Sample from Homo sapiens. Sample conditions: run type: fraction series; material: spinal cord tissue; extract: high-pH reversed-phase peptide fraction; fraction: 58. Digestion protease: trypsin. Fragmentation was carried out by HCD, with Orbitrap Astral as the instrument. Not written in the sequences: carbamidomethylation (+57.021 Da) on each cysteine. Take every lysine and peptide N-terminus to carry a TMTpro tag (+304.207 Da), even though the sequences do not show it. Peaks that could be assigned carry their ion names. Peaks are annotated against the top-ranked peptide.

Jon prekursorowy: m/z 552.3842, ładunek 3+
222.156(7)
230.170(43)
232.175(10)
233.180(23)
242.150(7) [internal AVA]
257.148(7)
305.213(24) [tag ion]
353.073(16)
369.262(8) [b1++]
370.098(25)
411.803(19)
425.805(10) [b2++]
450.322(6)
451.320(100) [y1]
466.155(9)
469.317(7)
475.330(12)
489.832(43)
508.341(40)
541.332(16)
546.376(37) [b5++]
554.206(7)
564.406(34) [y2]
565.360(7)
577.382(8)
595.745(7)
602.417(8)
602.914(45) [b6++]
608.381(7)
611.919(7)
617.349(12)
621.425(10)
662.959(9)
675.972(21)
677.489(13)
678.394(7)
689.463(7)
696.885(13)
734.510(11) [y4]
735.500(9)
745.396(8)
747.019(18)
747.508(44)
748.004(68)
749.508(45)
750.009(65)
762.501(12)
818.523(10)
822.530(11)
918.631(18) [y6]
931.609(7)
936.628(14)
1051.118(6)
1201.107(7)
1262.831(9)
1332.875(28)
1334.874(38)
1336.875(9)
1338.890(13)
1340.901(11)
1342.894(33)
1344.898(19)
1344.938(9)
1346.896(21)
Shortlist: {"KLAVAIK": "likely", "ALKGLLK": "unlikely"}
Another sequence also explains some of the peaks.
Observed mass: 1654.131 Da